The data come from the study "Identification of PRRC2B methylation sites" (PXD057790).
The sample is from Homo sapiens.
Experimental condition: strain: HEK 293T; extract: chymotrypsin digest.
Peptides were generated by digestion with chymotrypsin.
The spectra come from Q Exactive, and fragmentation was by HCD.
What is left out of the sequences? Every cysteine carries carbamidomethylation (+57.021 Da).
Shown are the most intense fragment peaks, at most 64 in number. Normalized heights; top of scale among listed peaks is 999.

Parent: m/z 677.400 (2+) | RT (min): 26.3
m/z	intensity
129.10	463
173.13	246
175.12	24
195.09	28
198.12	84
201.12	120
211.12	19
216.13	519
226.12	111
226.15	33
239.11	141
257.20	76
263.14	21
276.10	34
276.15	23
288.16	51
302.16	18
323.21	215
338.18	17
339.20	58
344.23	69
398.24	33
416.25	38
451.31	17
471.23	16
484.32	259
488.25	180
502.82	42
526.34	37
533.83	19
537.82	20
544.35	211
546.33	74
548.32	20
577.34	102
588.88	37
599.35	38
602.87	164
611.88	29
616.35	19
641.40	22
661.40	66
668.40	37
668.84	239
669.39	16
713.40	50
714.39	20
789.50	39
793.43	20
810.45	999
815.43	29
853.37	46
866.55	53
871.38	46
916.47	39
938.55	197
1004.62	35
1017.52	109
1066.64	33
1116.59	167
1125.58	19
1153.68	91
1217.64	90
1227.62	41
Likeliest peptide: SLSKKPPKPQLM
Probability correct: 0.99
Calculated mass: 1352.7850 Da
Share of listed intensity explained: 66%
Cleavages seen: 9 of 11
Termini: one end was not made by the enzyme
Annotated peaks: 263.14: y2, 488.25: y4, 616.35: y5, 713.40: y6, 810.45: y7, 938.55: y8, 1066.64: y9, 533.83: y9^2+, 1153.68: y10, 577.34: y10^2+, 201.12: b2, 288.16: b3, 416.25: b4, 544.35: b5, 641.40: b6, 866.55: b8, 546.33: b10^2+, 602.87: b11^2+, 471.23: y4-17, 793.43: y7-17, 398.24: b4-18, 526.34: b5-18, 537.82: b10-17^2+, 173.13: a2, 668.40: precursor-18^2+, 198.12: int. PQ-28, 216.13: int. SK, 226.12: int. PQ, 226.15: int. KP, 257.20: int. KK, 323.21: int. KPP, 339.20: int. PQL, 344.23: int. SKK, 451.31: int. KKPP, 548.32: int. PPKPQ, 661.40: int. PPKPQL